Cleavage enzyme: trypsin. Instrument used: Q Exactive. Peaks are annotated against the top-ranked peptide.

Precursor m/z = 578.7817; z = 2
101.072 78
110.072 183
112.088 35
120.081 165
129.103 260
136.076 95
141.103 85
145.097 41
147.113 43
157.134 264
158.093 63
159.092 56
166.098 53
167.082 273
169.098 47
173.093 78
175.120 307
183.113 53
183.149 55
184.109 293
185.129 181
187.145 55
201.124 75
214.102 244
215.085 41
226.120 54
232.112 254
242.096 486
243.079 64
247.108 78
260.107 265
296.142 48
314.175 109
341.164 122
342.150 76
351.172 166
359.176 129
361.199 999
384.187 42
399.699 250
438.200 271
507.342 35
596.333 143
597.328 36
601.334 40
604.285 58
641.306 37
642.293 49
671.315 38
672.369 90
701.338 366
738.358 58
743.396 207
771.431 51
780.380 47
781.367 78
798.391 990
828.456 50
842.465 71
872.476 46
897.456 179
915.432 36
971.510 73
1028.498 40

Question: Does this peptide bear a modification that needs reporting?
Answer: No modification to report.

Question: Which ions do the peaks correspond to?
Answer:
175.120 → y1 +R
361.199 → y2 +W
604.285 → y4 +QD
701.338 → y5 +P
351.172 → y5++
798.391 → y6 +P
399.699 → y6++
897.456 → y7 +V
1028.498 → y8 +M
260.107 → b2 +QM
359.176 → b3 +V
158.093 → y1-NH3
780.380 → y6-H2O
781.367 → y6-NH3
242.096 → b2-H2O
243.079 → b2-NH3
341.164 → b3-H2O
342.150 → b3-NH3
101.072 → a1
232.112 → a2
226.120 → int PQ
438.200 → int PPQD
112.088 → imm. R-NH3
159.092 → imm. W

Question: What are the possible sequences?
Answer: QMVPPQDWR - confident, 99%

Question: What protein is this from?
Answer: NADH-ubiquinone oxidoreductase 29.9 kDa subunit, mitochondrial (nuo-32, P24919), residues 129 to 137.

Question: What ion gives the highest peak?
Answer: m/z 361.199 = y2; the last 2 residues (WR), charge 1+.